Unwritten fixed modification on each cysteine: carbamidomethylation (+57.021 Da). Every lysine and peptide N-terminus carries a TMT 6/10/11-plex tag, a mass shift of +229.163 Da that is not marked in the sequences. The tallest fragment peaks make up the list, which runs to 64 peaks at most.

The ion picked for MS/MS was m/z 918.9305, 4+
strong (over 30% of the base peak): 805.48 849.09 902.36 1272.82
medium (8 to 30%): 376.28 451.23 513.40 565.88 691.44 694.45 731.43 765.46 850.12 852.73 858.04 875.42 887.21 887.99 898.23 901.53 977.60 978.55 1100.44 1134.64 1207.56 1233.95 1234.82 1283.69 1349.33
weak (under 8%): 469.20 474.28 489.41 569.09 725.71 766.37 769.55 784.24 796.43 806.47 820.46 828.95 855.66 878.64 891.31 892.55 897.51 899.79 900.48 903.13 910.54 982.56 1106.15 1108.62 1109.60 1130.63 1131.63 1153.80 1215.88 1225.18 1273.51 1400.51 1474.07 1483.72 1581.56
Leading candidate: EDYQLVMVCDGDWEHCYLPSAFSQHK
Certainty: 99%
Not ruled out: n/a
Molecular formula: C157[13C]8H240N38[15N]2O49S3
Theoretical neutral mass: 3671.6889 Da
Mass error: +1.1 ppm
Backbone bonds with an ion: 14 of 25
Protein's organism: Homo sapiens
Measured neutral mass: 3671.693 Da
Order not shown by the fragments: E1-D2, Y3-Q4, G11-E14, H15-Y17, P19-A21, F22-Q24
Annotation: 376.28 is y(1), 474.28 is b(2), 513.40 is y(2), 565.88 is y(8)++, 731.43 is y(16)+++, 765.46 is b(4), 769.55 is y(17)+++, 852.73 is y(12)++, 875.42 is y(5), 878.64 is b(5), 977.60 is b(6), 978.55 is b(6) 13C, 1108.62 is b(7), 1109.60 is b(7) 13C, 1130.63 is y(8), 1131.63 is y(8) 13C, 1153.80 is y(17)++, 1207.56 is b(8), 1215.88 is b(17)++, 1233.95 is y(18)++

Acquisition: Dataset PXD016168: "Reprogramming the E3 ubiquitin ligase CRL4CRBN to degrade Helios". The sample comes from Homo sapiens. Sample conditions: run type: fraction series; strain: Jurkat; material: cells; health: T-cell acute lymphoblastic leukemia cell line; time: 4 hours; tmt channels: vehicle (DMSO) x3, ALV1 1 µM, ALV2 1 µM; fraction: 15. Proteins were digested with trypsin. Spectra were recorded on Orbitrap Fusion Lumos using CID fragmentation. Fragments were measured at unit resolution, so match them within 0.5 m/z.